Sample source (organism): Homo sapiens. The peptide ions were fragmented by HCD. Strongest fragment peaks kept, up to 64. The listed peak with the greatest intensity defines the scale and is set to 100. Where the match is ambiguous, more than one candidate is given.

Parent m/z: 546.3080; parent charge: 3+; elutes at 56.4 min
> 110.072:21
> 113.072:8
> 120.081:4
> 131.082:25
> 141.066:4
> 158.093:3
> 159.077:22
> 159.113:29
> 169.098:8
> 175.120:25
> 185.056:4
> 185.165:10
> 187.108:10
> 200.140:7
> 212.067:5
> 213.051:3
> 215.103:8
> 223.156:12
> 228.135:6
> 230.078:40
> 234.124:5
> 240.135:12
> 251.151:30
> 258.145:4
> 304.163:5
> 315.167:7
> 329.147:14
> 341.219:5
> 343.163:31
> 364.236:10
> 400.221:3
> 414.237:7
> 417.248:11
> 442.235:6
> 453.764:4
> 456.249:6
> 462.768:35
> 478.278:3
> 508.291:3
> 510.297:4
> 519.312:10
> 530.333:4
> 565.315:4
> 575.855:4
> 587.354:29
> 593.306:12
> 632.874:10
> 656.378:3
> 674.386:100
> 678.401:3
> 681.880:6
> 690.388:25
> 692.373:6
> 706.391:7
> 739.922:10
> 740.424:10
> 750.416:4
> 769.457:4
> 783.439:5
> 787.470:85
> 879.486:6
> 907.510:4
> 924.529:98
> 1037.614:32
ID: ASVDNLLHLSGLLER
Confidence: 99%
Not ruled out: -
Modifications: none | Elemental formula: C71H121N21O23 | Theoretical neutral mass: 1635.8944 Da | Precursor error: +4.7 ppm | Cleavages seen: 14 of 14 | Species: Homo sapiens
What each peak is: y6 674.386 | y8 924.529 | y7 787.470 | int DN 230.078 | y8++ 462.768 | y9 1037.614 | int DNL 343.163 | int LH 251.151 | int SV-CO 159.113 | y5 587.354 | y1 175.120 | a2 131.082 | y12++ 690.388 | b2 159.077 | immonium H 110.072 | int VDN 329.147 | b3-H2O 240.135 | int LH-CO 223.156 | y3 417.248 | y11++ 632.874 | y9++ 519.312 | y13++ M+1 740.424 | int LLH 364.236 | y13++ 739.922 | int SV 187.108 | int SV-H2O 169.098 | int VD 215.103 | int NL-CO 200.140 | int NL 228.135 | int DNLL 456.249 | y12-NH3++ 681.880 | y2 304.163 | y14++ 783.439 | int NLL 341.219 | y10++ 575.855 | b2-H2O 141.066 | y8-H2O++ 453.764 | y7-H2O 769.457 | y8-NH3 907.510 | y4 530.333 | b3 258.145 | int NLLH 478.278 | y3-NH3 400.221 | y1-NH3 158.093 | y6-H2O 656.378